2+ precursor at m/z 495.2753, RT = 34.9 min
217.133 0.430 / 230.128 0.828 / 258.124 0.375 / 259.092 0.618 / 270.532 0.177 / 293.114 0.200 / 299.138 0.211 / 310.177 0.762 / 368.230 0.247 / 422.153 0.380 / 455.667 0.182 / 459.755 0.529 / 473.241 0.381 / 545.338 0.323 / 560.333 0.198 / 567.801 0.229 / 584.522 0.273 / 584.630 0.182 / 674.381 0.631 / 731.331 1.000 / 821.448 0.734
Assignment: APFEAVK[Lactyl]R, 85%
Mods: lactylation on K7 | Formula: C45H72N12O13 | Calculated mass: 988.5342 Da | Error: +1.9 ppm | Explained intensity: 25% | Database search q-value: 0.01 | From protein: Lysine-specific demethylase 3B (KDM3B, Q7LBC6) | Protein positions: 789-796 | Organism: Homo sapiens | Order not shown by the fragments: A5-R8
Assigned peaks: y7++ = 459.755, y4 = 545.338, y5 = 674.381, y6 = 821.448

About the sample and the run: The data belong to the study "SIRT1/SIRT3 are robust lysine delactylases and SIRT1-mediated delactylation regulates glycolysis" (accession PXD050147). Source species: Homo sapiens. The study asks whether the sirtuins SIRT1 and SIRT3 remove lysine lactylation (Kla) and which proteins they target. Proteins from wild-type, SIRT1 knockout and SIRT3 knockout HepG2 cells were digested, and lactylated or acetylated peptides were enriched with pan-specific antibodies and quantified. Experimental condition: strain: HepG2; material: cells; health: hepatoblastoma; genotype: SIRT1 knockout; extract: lysine lactylation peptide enrichment (pan anti-Kla). The proteins were cleaved with trypsin. These are HCD spectra acquired on Q Exactive HF.